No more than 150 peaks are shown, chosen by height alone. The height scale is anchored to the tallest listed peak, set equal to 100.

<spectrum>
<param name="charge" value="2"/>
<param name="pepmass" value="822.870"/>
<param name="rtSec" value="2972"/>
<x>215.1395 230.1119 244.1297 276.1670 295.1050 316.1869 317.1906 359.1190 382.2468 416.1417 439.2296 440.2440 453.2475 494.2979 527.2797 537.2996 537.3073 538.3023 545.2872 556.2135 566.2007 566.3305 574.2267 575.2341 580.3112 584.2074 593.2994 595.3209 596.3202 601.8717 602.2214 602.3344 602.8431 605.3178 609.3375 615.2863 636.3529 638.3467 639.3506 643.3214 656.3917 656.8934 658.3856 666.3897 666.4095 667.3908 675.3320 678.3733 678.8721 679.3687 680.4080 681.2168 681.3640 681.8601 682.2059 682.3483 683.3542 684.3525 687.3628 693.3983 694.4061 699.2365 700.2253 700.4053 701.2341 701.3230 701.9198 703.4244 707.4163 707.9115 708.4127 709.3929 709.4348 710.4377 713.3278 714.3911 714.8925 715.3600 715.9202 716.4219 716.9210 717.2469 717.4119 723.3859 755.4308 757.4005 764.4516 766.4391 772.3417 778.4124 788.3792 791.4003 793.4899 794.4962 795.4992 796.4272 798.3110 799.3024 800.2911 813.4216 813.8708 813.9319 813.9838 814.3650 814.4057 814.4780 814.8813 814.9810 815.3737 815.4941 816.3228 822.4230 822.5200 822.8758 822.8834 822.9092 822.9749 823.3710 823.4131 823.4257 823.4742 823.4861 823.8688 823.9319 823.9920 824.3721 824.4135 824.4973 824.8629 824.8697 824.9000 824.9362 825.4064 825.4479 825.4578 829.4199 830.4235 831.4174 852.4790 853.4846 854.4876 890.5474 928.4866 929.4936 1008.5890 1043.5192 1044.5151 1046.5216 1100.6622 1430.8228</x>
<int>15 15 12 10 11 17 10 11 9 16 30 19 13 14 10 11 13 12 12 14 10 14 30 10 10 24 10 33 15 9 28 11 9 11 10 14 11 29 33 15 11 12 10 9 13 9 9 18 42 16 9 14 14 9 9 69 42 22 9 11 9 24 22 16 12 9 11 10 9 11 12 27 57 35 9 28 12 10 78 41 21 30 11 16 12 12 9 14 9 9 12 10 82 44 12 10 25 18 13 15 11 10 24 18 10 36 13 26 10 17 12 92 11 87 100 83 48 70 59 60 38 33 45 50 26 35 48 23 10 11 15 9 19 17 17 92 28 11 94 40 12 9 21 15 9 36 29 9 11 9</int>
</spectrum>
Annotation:
276.1670	y_2 +TR
439.2296	y_3 +Y
538.3023	y_4 +V
595.3209	y_5 +G
682.3483	y_6 +S
829.4199	y_7 +F
928.4866	y_8 +V
1043.5192	y_9 +D
701.3230	y_12 2+ +DGW
359.1190	b_3 +END
416.1417	b_4 +G
602.2214	b_5 +W
717.2469	b_6 +D
816.3228	b_7 +V
584.2074	b_5-H2O
699.2365	b_6-H2O
700.2253	b_6-NH3
798.3110	b_7-H2O
574.2267	a_5
813.8708	precursor-H2O 2+
814.3650	precursor-NH3 2+
244.1297	int. SGV
575.2341	a_5 13C
596.3202	y_5 13C
683.3542	y_6 13C
684.3525	y_6 13C2
701.2341	b_6-NH3 13C
830.4235	y_7 13C
929.4936	y_8 13C
1044.5151	y_9 13C
Candidates, best first:
- ENDGWDVFSGVYTR | 99%
Molecular formula: C73H101N19O25 | Calculated monoisotopic mass: 1643.7216 Da | Matched intensity: 22% | Observed mass: 1643.725 Da | Order not shown by the fragments: E1-N2, T13-R14

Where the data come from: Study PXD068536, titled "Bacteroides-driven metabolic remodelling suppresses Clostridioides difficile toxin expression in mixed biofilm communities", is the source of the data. Taxon: Phocaeicola dorei CL02T00C15. Conditions of this sample: strain: CL02T00C15; medium: SAB+ broth. Protein digestion was performed with trypsin. Spectra were acquired on timsTOF Pro.